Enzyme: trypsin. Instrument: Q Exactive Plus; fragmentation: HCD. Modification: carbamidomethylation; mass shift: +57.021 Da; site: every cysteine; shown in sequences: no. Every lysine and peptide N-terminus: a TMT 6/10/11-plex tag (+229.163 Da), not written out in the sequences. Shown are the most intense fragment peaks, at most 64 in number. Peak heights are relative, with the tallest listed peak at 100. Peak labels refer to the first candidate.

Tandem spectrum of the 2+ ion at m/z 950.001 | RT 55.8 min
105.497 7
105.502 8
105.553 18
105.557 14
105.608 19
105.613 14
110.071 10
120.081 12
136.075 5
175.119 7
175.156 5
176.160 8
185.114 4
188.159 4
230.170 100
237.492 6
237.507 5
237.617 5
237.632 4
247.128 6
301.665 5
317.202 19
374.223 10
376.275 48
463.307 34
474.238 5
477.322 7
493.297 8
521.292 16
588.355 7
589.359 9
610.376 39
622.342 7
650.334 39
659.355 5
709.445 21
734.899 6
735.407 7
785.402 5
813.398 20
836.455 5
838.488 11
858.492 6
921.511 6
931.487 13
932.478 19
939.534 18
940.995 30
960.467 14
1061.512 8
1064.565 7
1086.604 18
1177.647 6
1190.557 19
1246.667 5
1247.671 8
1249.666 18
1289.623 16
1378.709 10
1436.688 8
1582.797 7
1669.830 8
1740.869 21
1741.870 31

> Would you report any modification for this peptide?
The answer is no.

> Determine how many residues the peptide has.
It has 12 residues.

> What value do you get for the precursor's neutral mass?
1897.987 Da, obtained as 2 × (m/z − 1.00728).

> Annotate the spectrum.
376.275  y1 +K
463.307  y2 +S
610.376  y3 +F
709.445  y4 +V
838.488  y5 +E
939.534  y6 +T
1086.604  y7 +F
1249.666  y8 +Y
1378.709  y9 +E
1582.797  y11 +GF
317.202  b1 +S
374.223  b2 +G
521.292  b3 +F
650.334  b4 +E
813.398  b5 +Y
960.467  b6 +F
1061.512  b7 +T
1190.557  b8 +E
1289.623  b9 +V
1436.688  b10 +F
493.297  a3
622.342  a4
785.402  a5
940.995  precursor-H2O++
120.081  imm. F
136.075  imm. Y
230.170  intact tag

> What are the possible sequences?
#1 SGFEYFTEVFSK	0.99

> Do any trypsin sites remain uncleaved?
No, none.

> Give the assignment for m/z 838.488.
m/z 838.488: y5, the last 5 residues (EVFSK), charge 1+.

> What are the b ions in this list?
b1, b2, b3, b4, b5, b6, b7, b8, b9 and b10.

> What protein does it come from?
Uncharacterized protein (E8L03_00325, A0ABX6NA38), residues 7 to 18 (not unique: other genes encoding it, 1).